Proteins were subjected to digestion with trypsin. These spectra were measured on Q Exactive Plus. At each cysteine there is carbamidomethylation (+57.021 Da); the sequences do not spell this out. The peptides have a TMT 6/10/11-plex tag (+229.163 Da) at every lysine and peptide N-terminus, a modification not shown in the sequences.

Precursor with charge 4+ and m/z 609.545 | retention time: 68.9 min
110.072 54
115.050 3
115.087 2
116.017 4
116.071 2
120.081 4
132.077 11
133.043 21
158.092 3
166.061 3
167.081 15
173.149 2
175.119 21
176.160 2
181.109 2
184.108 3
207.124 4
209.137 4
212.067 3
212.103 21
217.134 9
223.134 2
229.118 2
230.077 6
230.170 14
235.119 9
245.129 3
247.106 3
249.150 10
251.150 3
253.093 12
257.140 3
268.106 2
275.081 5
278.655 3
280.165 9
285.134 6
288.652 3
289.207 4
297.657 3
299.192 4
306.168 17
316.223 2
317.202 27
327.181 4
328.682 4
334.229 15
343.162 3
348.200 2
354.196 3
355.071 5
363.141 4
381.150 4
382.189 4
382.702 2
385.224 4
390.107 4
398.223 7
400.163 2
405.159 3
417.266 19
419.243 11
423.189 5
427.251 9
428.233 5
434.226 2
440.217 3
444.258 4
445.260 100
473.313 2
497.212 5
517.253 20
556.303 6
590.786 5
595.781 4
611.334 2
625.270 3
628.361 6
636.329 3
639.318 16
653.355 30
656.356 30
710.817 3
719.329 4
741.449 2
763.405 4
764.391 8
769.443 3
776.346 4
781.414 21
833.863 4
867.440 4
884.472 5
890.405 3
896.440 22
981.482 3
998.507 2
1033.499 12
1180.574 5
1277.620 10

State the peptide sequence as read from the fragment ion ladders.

The precursor has m/z 609.545 and charge 4+, which gives a neutral mass of 2434.151 Da.

For the y series, read from the C-terminus and start from water plus a proton (19.018):
y1 175.119: +156.101 = R
y3 419.243: +244.124 = possibly F + P, or L/I + M
y4 556.303: +137.060 = H
y5 653.355: +97.052 = P
y6 781.414: +128.059 = Q
y7 896.440: +115.026 = D
y8 1033.499: +137.059 = H
y9 1180.574: +147.075 = F
y10 1277.620: +97.046 = P
Spacing between the final y ion and MH+: 1157.54 = a gap, not read here

From the N-terminus, the b series, with one proton (1.007) as its origin:
b1 317.202: +316.195 = S with the terminal +229.16
b2 445.260: +128.058 = Q
b4 656.356: +211.096 = possibly N + P
b5 769.443: +113.087 = L/I
b6 884.472: +115.029 = D
b7 998.507: +114.035 = N

From b 998.507, y 1277.620 and the neutral mass: 160.04 = C(+57.02)

These singly charged ions give only part of the sequence: SQ[211.096 Da]LDNCPFHDQPH[244.124 Da]R. L = Leu or Ile.

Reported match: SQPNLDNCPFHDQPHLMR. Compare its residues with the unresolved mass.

Gap 211.096 -> PN (211.096)
Gap 244.124 -> LM (244.125)
Peptide mass: 2434.147 Da (calculated).

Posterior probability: 0.99
Peak annotations: 110.072 -> immonium H, 120.081 -> immonium F, 133.043 -> immonium C(cam), 158.092 -> y1-NH3, 175.119 -> y1, 184.108 -> int. PN-CO, 207.124 -> int. PH-CO, 212.103 -> int. PN, 217.134 -> int. PF-CO, 229.118 -> int. LD, 230.077 -> int. DN, 230.170 -> tag ion, 235.119 -> int. PH, 245.129 -> int. PF, 251.150 -> int. HL, 253.093 -> int. HD, 257.140 -> int. FH-CO, 275.081 -> int. NC, 278.655 -> y4²⁺, 285.134 -> int. FH, 289.207 -> a1, 317.202 -> b1, 327.181 -> y5²⁺, 343.162 -> int. NLD, 348.200 -> int. PHL, 381.150 -> int. HDQ, 382.189 -> int. PFH, 390.107 -> int. DNC, 400.163 -> int. FHD, 405.159 -> int. CPF, 417.266 -> a2, 419.243 -> y3, 427.251 -> b2-H2O, 428.233 -> b2-NH3, 440.217 -> int. PNLD, 445.260 -> b2, 497.212 -> int. PFHD, 517.253 -> y8²⁺, 556.303 -> y4, 590.786 -> y9²⁺, 625.270 -> int. PFHDQ, 628.361 -> a4, 636.329 -> y5-NH3, 639.318 -> y10²⁺, 653.355 -> y5, 656.356 -> b4, 710.817 -> y11-NH3²⁺, 719.329 -> y11²⁺, 741.449 -> a5, 764.391 -> y6-NH3, 769.443 -> b5, 776.346 -> y12²⁺, 781.414 -> y6, 833.863 -> y13²⁺, 867.440 -> b6-NH3, 884.472 -> b6, 890.405 -> y14²⁺, 896.440 -> y7, 981.482 -> b7-NH3, 998.507 -> b7, 1033.499 -> y8, 1180.574 -> y9, 1277.620 -> y10